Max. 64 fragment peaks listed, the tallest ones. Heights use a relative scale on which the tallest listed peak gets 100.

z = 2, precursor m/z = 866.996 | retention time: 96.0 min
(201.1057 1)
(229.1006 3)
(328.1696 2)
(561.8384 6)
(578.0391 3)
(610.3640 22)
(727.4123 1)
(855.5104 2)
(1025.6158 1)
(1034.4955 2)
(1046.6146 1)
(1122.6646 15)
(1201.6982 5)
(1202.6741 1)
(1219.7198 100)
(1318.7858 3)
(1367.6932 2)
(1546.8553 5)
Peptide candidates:
1) SVPMVPPGIKYLYLR (99%)
Mods: none; Matched intensity: 89%; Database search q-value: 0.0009; From protein: Lumican (Lum, P51885); Position in protein: 60-74; Neutral mass: 1731.977 Da; Order not fixed by the main ion series: S1-M4, G8-I9, Y11-R15
Peak labels: 201.1057 [int PM-CO], 229.1006 [int PM], 328.1696 [int VPM], 561.8384 [y9(2+)], 610.3640 [y10(2+)], 727.4123 [y5], 855.5104 [y6], 1025.6158 [y8], 1122.6646 [y9], 1219.7198 [y10], 1318.7858 [y11]

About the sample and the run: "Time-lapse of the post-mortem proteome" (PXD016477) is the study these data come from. Species: Mus musculus. Recorded for this sample: strain: CBB6F1; material: mandible (dentary); genotype: wild type; treatment: post-mortem at 21 °C; time: 24 h post-mortem. The protease here was trypsin. Data acquired on Q Exactive.